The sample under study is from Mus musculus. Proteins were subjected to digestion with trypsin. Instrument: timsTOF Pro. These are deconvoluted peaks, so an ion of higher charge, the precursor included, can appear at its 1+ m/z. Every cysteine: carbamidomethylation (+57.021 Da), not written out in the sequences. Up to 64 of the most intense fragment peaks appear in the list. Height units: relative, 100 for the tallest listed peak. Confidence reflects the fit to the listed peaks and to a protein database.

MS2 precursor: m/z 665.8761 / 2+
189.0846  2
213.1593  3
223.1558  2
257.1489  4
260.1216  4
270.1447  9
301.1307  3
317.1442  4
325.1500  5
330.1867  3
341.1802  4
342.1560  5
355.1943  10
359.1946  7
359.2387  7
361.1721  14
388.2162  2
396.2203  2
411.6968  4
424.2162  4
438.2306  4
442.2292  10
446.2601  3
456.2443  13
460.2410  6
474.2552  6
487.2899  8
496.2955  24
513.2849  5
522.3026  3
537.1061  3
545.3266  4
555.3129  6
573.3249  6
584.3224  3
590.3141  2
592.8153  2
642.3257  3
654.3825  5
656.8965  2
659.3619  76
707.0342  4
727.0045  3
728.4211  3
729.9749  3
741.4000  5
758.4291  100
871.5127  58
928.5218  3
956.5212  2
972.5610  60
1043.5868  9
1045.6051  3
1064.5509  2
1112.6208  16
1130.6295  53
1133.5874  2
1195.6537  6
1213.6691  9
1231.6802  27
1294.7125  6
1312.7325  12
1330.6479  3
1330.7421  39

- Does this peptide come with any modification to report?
  No, none to report.

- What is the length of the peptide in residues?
  Number of residues: 12.

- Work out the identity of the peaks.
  [(359.2387, "y3 +LAR"), (496.2955, "y4 +H"), (659.3619, "y5 +Y"), (758.4291, "y6 +V"), (871.5127, "y7 +I"), (972.5610, "y8 +T"), (1043.5868, "y9 +A"), (522.3026, "y9++"), (1130.6295, "y10 +S"), (1231.6802, "y11 +T"), (359.1946, "b4"), (460.2410, "b5 +T"), (573.3249, "b6 +I"), (642.3257, "y5-NH3"), (741.4000, "y6-NH3"), (1112.6208, "y10-H2O"), (1213.6691, "y11-H2O"), (270.1447, "b3-H2O"), (341.1802, "b4-H2O"), (442.2292, "b5-H2O"), (555.3129, "b6-H2O"), (654.3825, "b7-H2O"), (545.3266, "a6"), (1330.7421, "prec"), (189.0846, "TS internal"), (213.1593, "IV internal"), (260.1216, "TSA internal"), (301.1307, "YH internal"), (361.1721, "TSAT internal"), (513.2849, "IVYH internal")]

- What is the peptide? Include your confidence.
  VTSATIVYHLAR (very strong)